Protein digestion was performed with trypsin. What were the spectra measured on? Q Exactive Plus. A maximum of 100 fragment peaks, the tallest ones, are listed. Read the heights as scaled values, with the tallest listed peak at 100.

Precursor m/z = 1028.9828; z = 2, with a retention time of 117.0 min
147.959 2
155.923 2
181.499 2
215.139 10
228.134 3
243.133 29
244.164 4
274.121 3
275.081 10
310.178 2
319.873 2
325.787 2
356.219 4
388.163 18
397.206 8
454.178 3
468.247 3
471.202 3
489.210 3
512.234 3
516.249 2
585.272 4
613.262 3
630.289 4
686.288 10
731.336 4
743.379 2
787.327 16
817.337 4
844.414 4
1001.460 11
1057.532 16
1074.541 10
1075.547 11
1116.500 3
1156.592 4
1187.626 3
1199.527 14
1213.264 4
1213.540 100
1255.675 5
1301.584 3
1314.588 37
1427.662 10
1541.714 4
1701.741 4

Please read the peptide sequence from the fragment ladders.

The uncharged mass of the precursor at m/z 1028.9828 (2+) is 2055.951 Da.

y-ion ladder, read starting at the C-terminus, from H2O plus a proton (19.018):
y2 310.178: +291.160 = possibly K + Y
y3 397.206: +87.028 = S
y4 512.234: +115.028 = D
y? 686.288: +174.054 = maybe S + S
y? 787.327: +101.039 = T
y? 1001.460: +214.133 = possibly L/I + T
y? 1116.500: +115.040 = D
y? 1213.540: +97.040 = P
y? 1314.588: +101.048 = T
y? 1427.662: +113.074 = L/I
y? 1541.714: +114.052 = N
y? 1701.741: +160.027 = C(+57.02)
Final y -> MH+: 355.22 = an open gap

Start at 1.007 (a proton) and follow the b series from the N-terminus:
b2 243.133: +242.126 = possibly E + L/I, or K + N
b3 356.219: +113.086 = L/I
b4 516.249: +160.030 = C(+57.02)
b5 630.289: +114.040 = N
b6 743.379: +113.090 = L/I
b7 844.414: +101.035 = T

From these steps alone: [gap 242.126]LC(+57.02)NLTPD[gap 214.133]T[gap 174.054]DS[gap 291.160]. Mass does not tell L from I, so L stands for either.

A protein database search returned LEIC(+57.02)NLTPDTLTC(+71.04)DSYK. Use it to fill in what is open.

The gap of 242.126 is LE, calculated 242.127.
The gap of 214.133 is TL, calculated 214.132.
The gap of 174.054 is C(+71.04), calculated 174.046.
The gap of 291.160 is YK, calculated 291.158.
Its calculated mass is 2055.949 Da, and the precursor gives 2055.951.

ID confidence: 0.90
What each peak is:
| m/z | ion |
|---|---|
| 1213.540 | y10 |
| 1314.588 | y11 |
| 243.133 | b2 |
| 388.163 | internal IC(+57.02)N |
| 787.327 | y6 |
| 1001.460 | y8 |
| 215.139 | a2 |
| 275.081 | internal C(+57.02)N |
| 686.288 | y5 |
| 1427.662 | y12 |
| 397.206 | y3 |
| 356.219 | b3 |
| 1701.741 | y14 |
| 1541.714 | y13 |
| 630.289 | b5 |
| 844.414 | b7 |
| 613.262 | b5-NH3 |
| 1116.500 | y9 |
| 274.121 | internal IC(+57.02) |
| 512.234 | y4 |
| 228.134 | internal NL |
| 489.210 | internal C(+57.02)NLT |
| 743.379 | b6 |
| 516.249 | b4 |
| 310.178 | y2 |